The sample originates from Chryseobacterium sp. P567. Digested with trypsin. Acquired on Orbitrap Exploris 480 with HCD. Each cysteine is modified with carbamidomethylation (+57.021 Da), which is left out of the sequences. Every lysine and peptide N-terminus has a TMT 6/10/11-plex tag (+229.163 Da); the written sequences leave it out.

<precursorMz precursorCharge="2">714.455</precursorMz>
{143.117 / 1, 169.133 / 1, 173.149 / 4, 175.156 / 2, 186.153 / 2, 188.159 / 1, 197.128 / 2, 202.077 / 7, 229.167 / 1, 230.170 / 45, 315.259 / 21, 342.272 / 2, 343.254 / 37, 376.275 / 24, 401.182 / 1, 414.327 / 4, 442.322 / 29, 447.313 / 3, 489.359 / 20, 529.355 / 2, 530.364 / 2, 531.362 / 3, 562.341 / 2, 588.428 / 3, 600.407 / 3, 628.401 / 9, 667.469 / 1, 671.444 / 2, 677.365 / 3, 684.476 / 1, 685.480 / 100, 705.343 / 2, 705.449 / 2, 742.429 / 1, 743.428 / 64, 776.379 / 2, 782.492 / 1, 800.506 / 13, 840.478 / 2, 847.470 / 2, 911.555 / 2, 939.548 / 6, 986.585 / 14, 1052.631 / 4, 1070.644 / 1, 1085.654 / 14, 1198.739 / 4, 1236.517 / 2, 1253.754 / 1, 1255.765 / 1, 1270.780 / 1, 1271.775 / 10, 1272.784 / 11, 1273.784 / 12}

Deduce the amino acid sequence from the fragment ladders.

Taking the precursor at m/z 714.455 with its charge of 2+, we get a neutral mass of 1426.895 Da.

y fragments, read from the C-terminus, starting with one water and one proton (19.018):
y1 376.275: +357.257 = K(+229.16)
y2 489.359: +113.084 = L/I
y3 588.428: +99.069 = V
y4 685.480: +97.052 = P
y5 800.506: +115.026 = D
y6 986.585: +186.079 = W
y7 1085.654: +99.069 = V
From the last y ion to the whole peptide (MH+): 342.25 = L/I with the terminal +229.16

b series, reading in from the N-terminus, initial value a proton (1.007):
b1 343.254: +342.247 = L/I with the terminal +229.16
b2 442.322: +99.068 = V
b3 628.401: +186.079 = W
b4 743.428: +115.027 = D
b5 840.478: +97.050 = P
b6 939.548: +99.070 = V
b7 1052.631: +113.083 = L/I
From the final b ion to the whole peptide (MH+ minus water): 357.26 = K(+229.16)

The matching sequence is IVWDPVLK, which has a calculated mass of 1426.895 Da. The steps do not tell L from I, so the letters chosen there are not shown by the ladders.

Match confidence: 0.99
Identified fragments: 169.133 is int(PV-28), 197.128 is int(PV), 230.170 is intact tag, 315.259 is a1, 343.254 is b1, 376.275 is y1, 401.182 is int(VWD), 414.327 is a2, 442.322 is b2, 489.359 is y2, 588.428 is y3, 600.407 is a3, 628.401 is b3, 667.469 is y4-18, 685.480 is y4, 705.449 is precursor-18^2, 743.428 is b4, 782.492 is y5-18, 800.506 is y5, 840.478 is b5, 911.555 is a6, 939.548 is b6, 986.585 is y6, 1052.631 is b7, 1085.654 is y7